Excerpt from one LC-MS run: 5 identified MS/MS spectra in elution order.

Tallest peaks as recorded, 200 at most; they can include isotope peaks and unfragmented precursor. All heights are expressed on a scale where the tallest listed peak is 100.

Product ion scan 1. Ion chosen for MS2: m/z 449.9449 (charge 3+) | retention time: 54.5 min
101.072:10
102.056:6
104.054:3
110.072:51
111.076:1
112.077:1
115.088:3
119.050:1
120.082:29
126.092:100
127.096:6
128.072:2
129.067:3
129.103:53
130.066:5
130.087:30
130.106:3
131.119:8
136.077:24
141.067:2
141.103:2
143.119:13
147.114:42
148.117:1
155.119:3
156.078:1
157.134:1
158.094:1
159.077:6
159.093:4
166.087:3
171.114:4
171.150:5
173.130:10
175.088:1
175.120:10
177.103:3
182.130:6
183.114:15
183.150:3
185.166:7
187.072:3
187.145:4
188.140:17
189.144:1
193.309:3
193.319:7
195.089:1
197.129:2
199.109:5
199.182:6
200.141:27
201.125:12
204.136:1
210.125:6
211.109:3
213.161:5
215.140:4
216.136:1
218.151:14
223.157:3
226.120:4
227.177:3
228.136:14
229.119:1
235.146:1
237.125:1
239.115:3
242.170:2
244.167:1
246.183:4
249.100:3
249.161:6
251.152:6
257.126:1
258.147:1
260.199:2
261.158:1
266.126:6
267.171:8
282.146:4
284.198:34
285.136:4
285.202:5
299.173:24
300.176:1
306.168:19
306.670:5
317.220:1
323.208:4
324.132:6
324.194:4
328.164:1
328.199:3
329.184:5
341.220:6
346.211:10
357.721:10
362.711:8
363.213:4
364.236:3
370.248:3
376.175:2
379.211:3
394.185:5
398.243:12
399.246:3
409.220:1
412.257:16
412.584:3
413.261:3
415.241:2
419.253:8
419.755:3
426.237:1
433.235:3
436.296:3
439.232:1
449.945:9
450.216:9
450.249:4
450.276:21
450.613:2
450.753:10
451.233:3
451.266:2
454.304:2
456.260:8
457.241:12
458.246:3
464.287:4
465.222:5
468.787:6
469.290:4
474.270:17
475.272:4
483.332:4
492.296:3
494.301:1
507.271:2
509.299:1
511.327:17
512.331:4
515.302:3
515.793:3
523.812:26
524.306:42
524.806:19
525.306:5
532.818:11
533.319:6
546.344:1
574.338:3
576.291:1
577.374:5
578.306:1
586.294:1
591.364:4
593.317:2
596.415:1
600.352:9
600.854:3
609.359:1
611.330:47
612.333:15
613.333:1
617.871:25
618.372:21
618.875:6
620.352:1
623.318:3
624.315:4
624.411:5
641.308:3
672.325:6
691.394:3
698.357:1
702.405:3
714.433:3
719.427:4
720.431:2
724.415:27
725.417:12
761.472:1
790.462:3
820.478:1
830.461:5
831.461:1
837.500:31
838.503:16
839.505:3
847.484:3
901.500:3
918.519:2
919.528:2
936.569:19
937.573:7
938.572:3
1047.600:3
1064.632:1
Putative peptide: (ac)-LKQVLLHQQAK [fairly confident, 95%]
Modified residues: acetylation on the N-terminus
Elemental formula: C61H106N18O16
Bonds covered: 10 of 10
Neutral mass: 1346.813 Da
Annotation: 147.11: y1, 218.15: y2, 346.21: y3, 474.27: y4, 611.33: y5, 306.17: y5++, 724.42: y6, 362.71: y6++, 837.50: y7, 419.25: y7++, 936.57: y8, 468.79: y8++, 1064.63: y9, 532.82: y9++, 398.24: y10+++, 284.20: b2, 412.26: b3, 511.33: b4, 624.41: b5, 129.10: y1-H2O, 130.09: y1-NH3, 200.14: y2-H2O, 201.13: y2-NH3, 328.20: y3-H2O, 329.18: y3-NH3, 456.26: y4-H2O, 457.24: y4-NH3, 820.48: y7-NH3, 1047.60: y9-NH3, 524.31: y9-NH3++, 267.17: b2-NH3, 494.30: b4-NH3, 483.33: a4, 596.42: a5, 449.95: precursor+++, 185.17: internal VL-CO, 199.18: internal LL-CO, 213.16: internal VL, 223.16: internal LH-CO, 227.18: internal LL, 228.14: internal QV, 251.15: internal LH, 257.13: internal QQ, 266.13: internal HQ, 328.16: internal QQA, 341.22: internal QVL, 364.24: internal LLH, 379.21: internal LHQ, 394.19: internal HQQ, 454.30: internal QVLL, 465.22: internal HQQA, 492.30: internal LLHQ, 507.27: internal LHQQ, 101.07: immonium Q, 110.07: immonium H, 111.08: immonium H isotope, 130.11: y1-H2O isotope, 148.12: y1 isotope, 285.20: b2 isotope, 306.67: y5++ isotope, 363.21: y6++ isotope, 413.26: b3 isotope, 419.76: y7++ isotope, 458.25: y4-NH3 isotope, 469.29: y8++ isotope, 475.27: y4 isotope, 512.33: b4 isotope, 524.81: y9-NH3++ isotope, 525.31: y9-NH3++ 2nd isotope, 533.32: y9++ isotope, 612.33: y5 isotope, 613.33: y5 2nd isotope, 725.42: y6 isotope, 838.50: y7 isotope, 839.51: y7 2nd isotope, 937.57: y8 isotope, 938.57: y8 2nd isotope

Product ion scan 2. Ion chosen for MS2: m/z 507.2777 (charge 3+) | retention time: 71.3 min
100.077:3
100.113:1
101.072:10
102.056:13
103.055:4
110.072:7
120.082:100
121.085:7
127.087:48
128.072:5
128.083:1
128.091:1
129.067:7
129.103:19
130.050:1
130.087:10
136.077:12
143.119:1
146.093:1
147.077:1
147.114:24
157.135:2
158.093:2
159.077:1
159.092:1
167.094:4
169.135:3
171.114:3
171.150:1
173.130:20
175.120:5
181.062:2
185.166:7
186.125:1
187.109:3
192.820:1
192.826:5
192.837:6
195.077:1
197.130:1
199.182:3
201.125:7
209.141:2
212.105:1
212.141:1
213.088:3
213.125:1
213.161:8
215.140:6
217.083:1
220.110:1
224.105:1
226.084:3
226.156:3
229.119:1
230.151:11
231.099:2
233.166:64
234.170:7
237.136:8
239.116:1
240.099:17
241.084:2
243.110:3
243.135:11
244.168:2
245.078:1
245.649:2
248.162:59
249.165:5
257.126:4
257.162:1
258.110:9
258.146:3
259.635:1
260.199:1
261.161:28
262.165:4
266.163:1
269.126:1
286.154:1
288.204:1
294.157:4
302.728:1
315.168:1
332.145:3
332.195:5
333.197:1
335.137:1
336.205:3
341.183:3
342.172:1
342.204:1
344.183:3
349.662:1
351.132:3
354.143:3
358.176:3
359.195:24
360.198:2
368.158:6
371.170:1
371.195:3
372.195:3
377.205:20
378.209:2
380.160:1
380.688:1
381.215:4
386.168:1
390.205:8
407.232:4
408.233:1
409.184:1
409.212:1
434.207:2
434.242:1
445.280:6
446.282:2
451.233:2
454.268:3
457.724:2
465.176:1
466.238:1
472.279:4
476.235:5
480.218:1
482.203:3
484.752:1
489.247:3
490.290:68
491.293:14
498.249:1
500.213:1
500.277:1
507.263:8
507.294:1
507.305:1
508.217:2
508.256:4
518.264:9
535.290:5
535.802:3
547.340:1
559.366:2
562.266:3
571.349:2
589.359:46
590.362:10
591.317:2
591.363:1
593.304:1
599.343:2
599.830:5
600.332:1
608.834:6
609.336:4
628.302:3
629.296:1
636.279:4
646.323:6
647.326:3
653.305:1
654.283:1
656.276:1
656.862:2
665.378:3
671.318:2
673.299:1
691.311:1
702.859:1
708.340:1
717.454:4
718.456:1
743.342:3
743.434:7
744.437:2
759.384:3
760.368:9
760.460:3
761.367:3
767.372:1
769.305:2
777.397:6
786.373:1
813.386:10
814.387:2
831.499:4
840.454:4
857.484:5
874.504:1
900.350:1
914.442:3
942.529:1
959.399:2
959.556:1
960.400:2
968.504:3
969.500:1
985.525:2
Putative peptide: FLEQQNK(carb)VLETK [confident, 99%]
Modified residues: carbamylation on K7
Elemental formula: C67H110N18O22
Bonds covered: 10 of 11
Neutral mass: 1518.811 Da
Annotation: 147.11: y1, 248.16: y2, 377.21: y3, 490.29: y4, 245.65: y4++, 589.36: y5, 760.46: y6, 874.50: y7, 261.16: b2, 390.21: b3, 518.26: b4, 646.32: b5, 760.37: b6, 466.24: b7++, 129.10: y1-H2O, 130.09: y1-NH3, 230.15: y2-H2O, 359.20: y3-H2O, 472.28: y4-H2O, 237.14: y4-NH3++, 571.35: y5-H2O, 743.43: y6-NH3, 857.48: y7-NH3, 372.20: b3-H2O, 629.30: b5-NH3, 743.34: b6-NH3, 914.44: b7-NH3, 457.72: b7-NH3++, 233.17: a2, 185.17: internal VL-CO, 213.09: internal ET-H2O, 213.16: internal VL, 215.14: internal LE-CO, 231.10: internal ET, 240.10: internal EQ-H2O, 243.11: internal QN, 243.14: internal LE, 257.13: internal QQ, 258.11: internal EQ, 286.15: internal NK(carb), 342.20: internal VLE, 344.18: internal LET, 368.16: internal EQQ-H2O, 371.17: internal QQN, 371.20: internal LEQ, 386.17: internal EQQ, 500.21: internal EQQN, 101.07: immonium Q, 102.06: immonium E, 120.08: immonium F, 121.09: immonium F isotope, 234.17: a2 isotope, 249.17: y2 isotope, 262.17: b2 isotope, 360.20: y3-H2O isotope, 378.21: y3 isotope, 491.29: y4 isotope, 590.36: y5 isotope, 591.36: y5 2nd isotope, 647.33: b5 isotope, 744.44: y6-NH3 isotope, 761.37: b6 isotope

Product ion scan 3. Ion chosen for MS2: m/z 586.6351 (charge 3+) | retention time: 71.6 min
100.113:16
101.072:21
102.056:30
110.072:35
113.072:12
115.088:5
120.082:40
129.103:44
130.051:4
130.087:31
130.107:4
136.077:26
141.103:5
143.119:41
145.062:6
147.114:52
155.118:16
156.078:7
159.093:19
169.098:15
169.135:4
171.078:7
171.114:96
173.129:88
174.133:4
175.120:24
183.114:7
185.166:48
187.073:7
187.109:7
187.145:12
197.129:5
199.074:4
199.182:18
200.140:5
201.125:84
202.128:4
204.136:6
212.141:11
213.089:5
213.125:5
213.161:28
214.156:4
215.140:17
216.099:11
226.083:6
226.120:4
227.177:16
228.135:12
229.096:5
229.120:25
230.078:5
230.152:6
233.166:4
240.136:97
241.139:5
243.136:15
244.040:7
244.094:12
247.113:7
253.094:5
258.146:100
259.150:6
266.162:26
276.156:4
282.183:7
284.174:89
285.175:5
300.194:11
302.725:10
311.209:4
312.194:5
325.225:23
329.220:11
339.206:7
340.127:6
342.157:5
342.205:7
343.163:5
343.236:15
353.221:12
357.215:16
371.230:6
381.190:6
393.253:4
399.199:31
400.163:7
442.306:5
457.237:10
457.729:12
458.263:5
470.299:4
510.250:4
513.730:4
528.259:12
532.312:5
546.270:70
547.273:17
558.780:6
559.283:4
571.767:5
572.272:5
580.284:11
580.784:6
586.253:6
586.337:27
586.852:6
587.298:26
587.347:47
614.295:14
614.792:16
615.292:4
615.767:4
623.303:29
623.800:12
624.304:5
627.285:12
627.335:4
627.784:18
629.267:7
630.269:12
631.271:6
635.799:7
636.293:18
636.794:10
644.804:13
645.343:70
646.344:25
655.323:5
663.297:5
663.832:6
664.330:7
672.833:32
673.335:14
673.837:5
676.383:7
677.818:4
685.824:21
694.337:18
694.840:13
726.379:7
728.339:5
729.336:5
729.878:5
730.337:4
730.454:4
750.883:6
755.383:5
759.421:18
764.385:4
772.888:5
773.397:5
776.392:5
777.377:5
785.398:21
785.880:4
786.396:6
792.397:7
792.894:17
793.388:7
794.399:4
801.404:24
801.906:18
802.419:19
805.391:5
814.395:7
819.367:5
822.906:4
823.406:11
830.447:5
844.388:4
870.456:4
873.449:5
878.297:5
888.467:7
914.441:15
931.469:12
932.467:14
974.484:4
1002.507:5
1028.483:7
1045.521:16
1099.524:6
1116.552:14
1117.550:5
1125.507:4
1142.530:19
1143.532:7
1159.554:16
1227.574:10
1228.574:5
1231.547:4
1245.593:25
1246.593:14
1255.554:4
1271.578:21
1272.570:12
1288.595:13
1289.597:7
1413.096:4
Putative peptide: LGSLVENNER(cit)VFDHK [confident, 99%]
Modified residues: citrullination on R10
Elemental formula: C76H120N22O26
Bonds covered: 14 of 14
Neutral mass: 1756.883 Da
Annotation: 147.11: y1, 284.17: y2, 399.20: y3, 546.27: y4, 645.34: y5, 802.42: y6, 931.47: y7, 1045.52: y8, 1159.55: y9, 580.28: y9++, 1288.60: y10, 644.80: y10++, 694.34: y11++, 750.88: y12++, 822.91: y14++, 171.11: b2, 258.15: b3, 371.23: b4, 470.30: b5, 129.10: y1-H2O, 130.09: y1-NH3, 266.16: y2-H2O, 381.19: y3-H2O, 528.26: y4-H2O, 627.34: y5-H2O, 785.40: y6-NH3, 914.44: y7-NH3, 457.24: y7-H2O++, 457.73: y7-NH3++, 1028.48: y8-NH3, 1142.53: y9-NH3, 571.77: y9-NH3++, 1271.58: y10-NH3, 635.80: y10-H2O++, 636.29: y10-NH3++, 685.82: y11-NH3++, 785.88: y13-NH3++, 814.40: y14-NH3++, 240.14: b3-H2O, 353.22: b4-H2O, 143.12: a2, 230.15: a3, 343.24: a4, 442.31: a5, 145.06: internal GS, 173.13: internal SL-CO, 183.11: internal SL-H2O, 185.17: internal LV-CO, 201.13: internal SL, 213.16: internal LV, 216.10: internal EN-CO, 226.08: internal EN-H2O, 229.10: internal NN, 229.12: internal VE, 244.09: internal EN, 253.09: internal DH, 282.18: internal SLV-H2O, 300.19: internal SLV, 342.21: internal LVE, 343.16: internal VEN, 357.22: internal GSLV, 400.16: internal FDH, 102.06: immonium E, 110.07: immonium H, 120.08: immonium F, 130.11: y1-H2O isotope, 174.13: internal SL-CO isotope, 202.13: internal SL isotope, 241.14: b3-H2O isotope, 259.15: b3 isotope, 285.18: y2 isotope, 547.27: y4 isotope, 572.27: y9-NH3++ isotope, 580.78: y9++ isotope, 636.79: y10-NH3++ isotope, 646.34: y5 isotope, 694.84: y11++ isotope, 786.40: y6-NH3 isotope, 932.47: y7 isotope, 1143.53: y9-NH3 isotope, 1289.60: y10 isotope

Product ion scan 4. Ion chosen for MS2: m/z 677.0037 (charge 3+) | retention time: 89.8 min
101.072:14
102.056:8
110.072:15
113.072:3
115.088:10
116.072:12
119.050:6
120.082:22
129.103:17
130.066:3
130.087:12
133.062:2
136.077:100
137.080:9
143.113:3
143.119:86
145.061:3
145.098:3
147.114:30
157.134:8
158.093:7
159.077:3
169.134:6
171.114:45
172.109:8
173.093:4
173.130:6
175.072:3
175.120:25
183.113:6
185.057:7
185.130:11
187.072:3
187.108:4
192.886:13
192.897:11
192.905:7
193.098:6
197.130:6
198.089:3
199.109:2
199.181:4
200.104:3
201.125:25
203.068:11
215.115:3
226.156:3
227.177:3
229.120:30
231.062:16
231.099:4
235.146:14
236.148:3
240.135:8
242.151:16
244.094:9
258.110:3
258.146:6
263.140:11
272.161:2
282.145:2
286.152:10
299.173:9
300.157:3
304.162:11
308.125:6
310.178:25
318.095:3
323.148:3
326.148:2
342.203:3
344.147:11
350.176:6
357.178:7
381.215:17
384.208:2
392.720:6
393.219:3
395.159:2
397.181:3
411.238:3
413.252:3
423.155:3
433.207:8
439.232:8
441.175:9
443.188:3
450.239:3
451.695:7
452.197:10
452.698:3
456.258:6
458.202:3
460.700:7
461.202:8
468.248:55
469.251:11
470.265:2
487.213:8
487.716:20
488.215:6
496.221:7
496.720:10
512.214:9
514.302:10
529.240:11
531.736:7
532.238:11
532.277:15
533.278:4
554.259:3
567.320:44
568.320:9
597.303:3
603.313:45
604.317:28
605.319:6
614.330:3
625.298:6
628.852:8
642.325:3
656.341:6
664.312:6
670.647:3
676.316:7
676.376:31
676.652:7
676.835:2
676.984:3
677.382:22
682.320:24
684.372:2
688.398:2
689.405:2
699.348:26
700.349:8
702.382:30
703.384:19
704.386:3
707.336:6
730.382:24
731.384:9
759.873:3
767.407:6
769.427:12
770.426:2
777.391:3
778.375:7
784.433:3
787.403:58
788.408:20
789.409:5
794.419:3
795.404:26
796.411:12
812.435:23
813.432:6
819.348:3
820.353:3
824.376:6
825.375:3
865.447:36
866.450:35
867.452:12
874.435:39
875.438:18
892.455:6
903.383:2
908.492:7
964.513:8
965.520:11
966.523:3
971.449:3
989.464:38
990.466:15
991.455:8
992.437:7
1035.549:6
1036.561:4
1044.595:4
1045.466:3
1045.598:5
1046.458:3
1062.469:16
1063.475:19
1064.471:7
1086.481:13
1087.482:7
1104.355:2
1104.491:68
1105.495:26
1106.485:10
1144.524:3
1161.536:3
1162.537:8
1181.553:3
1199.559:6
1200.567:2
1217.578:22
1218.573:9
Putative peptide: GIAGR(cit)QDILDDSGYVSAYK [fairly confident, 90%]; else GIAGRQ(deam)DILDDSGYVSAYK [doubtful, 5%]
The fragments leave the site open.
Modified residues: citrullination on R5
Elemental formula: C88H137N23O32
Bonds covered: 16 of 18
Neutral mass: 2027.989 Da
Annotation under the best match: 147.11: y1, 310.18: y2, 381.22: y3, 468.25: y4, 567.32: y5, 730.38: y6, 787.40: y7, 874.44: y8, 989.46: y9, 1104.49: y10, 1217.58: y11, 171.11: b2, 242.15: b3, 299.17: b4, 456.26: b5, 699.35: b7, 350.18: b7++, 812.44: b8, 129.10: y1-H2O, 130.09: y1-NH3, 450.24: y4-H2O, 357.18: y6-NH3++, 971.45: y9-H2O, 1086.48: y10-H2O, 1199.56: y11-H2O, 778.38: y14-H2O++, 439.23: b5-NH3, 682.32: b7-NH3, 794.42: b8-H2O, 795.40: b8-NH3, 908.49: b9-NH3, 143.12: a2, 784.43: a8, 145.06: internal SG, 157.13: internal IA-CO, 159.08: internal SA, 175.07: internal DS-CO, 185.06: internal DS-H2O, 185.13: internal IA, 187.11: internal VS, 199.18: internal IL-CO, 201.13: internal DI-CO, 203.07: internal DS, 215.12: internal GR(cit), 227.18: internal IL, 229.12: internal DI, 231.06: internal DD, 235.15: internal YV-CO, 240.14: internal VSA-H2O, 244.09: internal QD, 258.15: internal VSA, 263.14: internal YV, 286.15: internal R(cit)Q, 308.13: internal SGY, 318.10: internal DDS, 342.20: internal DIL, 344.15: internal LDD, 423.16: internal DSGY, 458.20: internal GR(cit)QD, 470.27: internal QDIL, 101.07: immonium Q, 136.08: immonium Y, 137.08: immonium Y isotope, 236.15: internal YV-CO isotope, 469.25: y4 isotope, 568.32: y5 isotope, 700.35: b7 isotope, 731.38: y6 isotope, 788.41: y7 isotope, 789.41: y7 2nd isotope, 796.41: b8-NH3 isotope, 813.43: b8 isotope, 875.44: y8 isotope, 990.47: y9 isotope, 1087.48: y10-H2O isotope, 1105.50: y10 isotope, 1200.57: y11-H2O isotope, 1218.57: y11 isotope

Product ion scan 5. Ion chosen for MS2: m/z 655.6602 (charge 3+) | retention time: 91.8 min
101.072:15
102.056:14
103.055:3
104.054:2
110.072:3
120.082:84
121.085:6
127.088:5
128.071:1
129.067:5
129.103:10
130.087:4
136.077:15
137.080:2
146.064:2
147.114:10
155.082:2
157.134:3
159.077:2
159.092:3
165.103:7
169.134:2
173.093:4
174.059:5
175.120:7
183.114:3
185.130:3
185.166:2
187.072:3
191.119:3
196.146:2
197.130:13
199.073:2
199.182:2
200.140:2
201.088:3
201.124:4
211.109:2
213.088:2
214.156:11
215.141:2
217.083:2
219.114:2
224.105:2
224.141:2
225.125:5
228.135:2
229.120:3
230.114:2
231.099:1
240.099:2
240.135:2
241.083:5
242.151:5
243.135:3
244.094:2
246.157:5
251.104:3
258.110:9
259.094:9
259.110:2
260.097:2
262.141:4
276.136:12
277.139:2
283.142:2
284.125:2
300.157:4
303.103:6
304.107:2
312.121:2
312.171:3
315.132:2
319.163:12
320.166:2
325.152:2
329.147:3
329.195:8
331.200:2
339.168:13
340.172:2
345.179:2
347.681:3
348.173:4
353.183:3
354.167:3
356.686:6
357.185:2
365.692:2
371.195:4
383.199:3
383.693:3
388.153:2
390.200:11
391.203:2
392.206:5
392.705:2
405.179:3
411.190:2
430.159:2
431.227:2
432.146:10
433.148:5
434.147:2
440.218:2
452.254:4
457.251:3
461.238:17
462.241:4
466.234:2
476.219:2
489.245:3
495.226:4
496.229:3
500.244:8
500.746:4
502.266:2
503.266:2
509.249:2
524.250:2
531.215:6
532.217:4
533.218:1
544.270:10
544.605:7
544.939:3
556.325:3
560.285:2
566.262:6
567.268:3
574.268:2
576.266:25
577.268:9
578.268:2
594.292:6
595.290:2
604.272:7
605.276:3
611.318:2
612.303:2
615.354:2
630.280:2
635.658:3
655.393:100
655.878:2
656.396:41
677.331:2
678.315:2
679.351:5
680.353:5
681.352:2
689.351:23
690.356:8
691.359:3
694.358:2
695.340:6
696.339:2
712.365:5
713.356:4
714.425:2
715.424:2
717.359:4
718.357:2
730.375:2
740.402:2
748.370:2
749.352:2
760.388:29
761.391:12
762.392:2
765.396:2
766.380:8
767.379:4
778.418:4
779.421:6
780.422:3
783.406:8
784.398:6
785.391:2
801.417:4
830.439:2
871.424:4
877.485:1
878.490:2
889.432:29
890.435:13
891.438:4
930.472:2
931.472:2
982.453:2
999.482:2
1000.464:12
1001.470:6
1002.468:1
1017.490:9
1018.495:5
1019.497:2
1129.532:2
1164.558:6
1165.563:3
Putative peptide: QIESK(carb)TAFQEALDAAGDK [confident, 99%]
Modified residues: carbamylation on K5
Elemental formula: C83H133N23O32
Bonds covered: 14 of 17
Neutral mass: 1963.959 Da
Annotation: 147.11: y1, 262.14: y2, 319.16: y3, 390.20: y4, 461.24: y5, 576.27: y6, 689.35: y7, 345.18: y7++, 760.39: y8, 889.43: y9, 1017.49: y10, 509.25: y10++, 1164.56: y11, 242.15: b2, 371.20: b3, 730.38: b6, 365.69: b6++, 801.42: b7, 129.10: y1-H2O, 130.09: y1-NH3, 871.42: y9-H2O, 999.48: y10-H2O, 1000.46: y10-NH3, 500.24: y10-H2O++, 574.27: y11-NH3++, 224.14: b2-H2O, 225.13: b2-NH3, 353.18: b3-H2O, 354.17: b3-NH3, 440.22: b4-H2O, 611.32: b5-H2O, 612.30: b5-NH3, 712.37: b6-H2O, 713.36: b6-NH3, 356.69: b6-H2O++, 783.41: b7-H2O, 392.21: b7-H2O++, 930.47: b8-H2O, 466.23: b8-NH3++, 594.29: b10-H2O++, 101.07: a1, 214.16: a2, 129.07: internal AG, 155.08: internal TA-H2O, 157.13: internal AL-CO, 159.08: internal DA-CO, 173.09: internal TA, 185.13: internal AL, 187.07: internal DA, 191.12: internal AF-CO, 199.07: internal ES-H2O, 201.09: internal EA, 201.12: internal LD-CO, 215.14: internal IE-CO, 217.08: internal ES, 219.11: internal AF, 229.12: internal LD, 230.11: internal QE-CO, 240.10: internal QE-H2O, 243.14: internal IE, 244.09: internal AGD, 258.11: internal QE, 276.14: internal FQ, 300.16: internal ALD, 315.13: internal DAAG, 329.15: internal QEA, 405.18: internal FQE, 431.23: internal SK(carb)TA, 476.22: internal AFQE, 102.06: immonium E, 120.08: immonium F, 121.09: immonium F isotope, 259.11: internal QE isotope, 277.14: internal FQ isotope, 320.17: y3 isotope, 357.19: b6-H2O++ isotope, 391.20: y4 isotope, 392.71: b7-H2O++ isotope, 462.24: y5 isotope, 500.75: y10-H2O++ isotope, 577.27: y6 isotope, 578.27: y6 2nd isotope, 690.36: y7 isotope, 691.36: y7 2nd isotope, 761.39: y8 isotope, 762.39: y8 2nd isotope, 890.44: y9 isotope, 891.44: y9 2nd isotope, 931.47: b8-H2O isotope, 1001.47: y10-NH3 isotope, 1002.47: y10-NH3 2nd isotope, 1018.50: y10 isotope, 1019.50: y10 2nd isotope, 1165.56: y11 isotope

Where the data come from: The biological source of the sample is Homo sapiens. Conditions of this sample: material: saliva; clinical group: healthy; fraction: 3. Enzymatic digestion was performed using trypsin. Spectra were acquired by HCD fragmentation.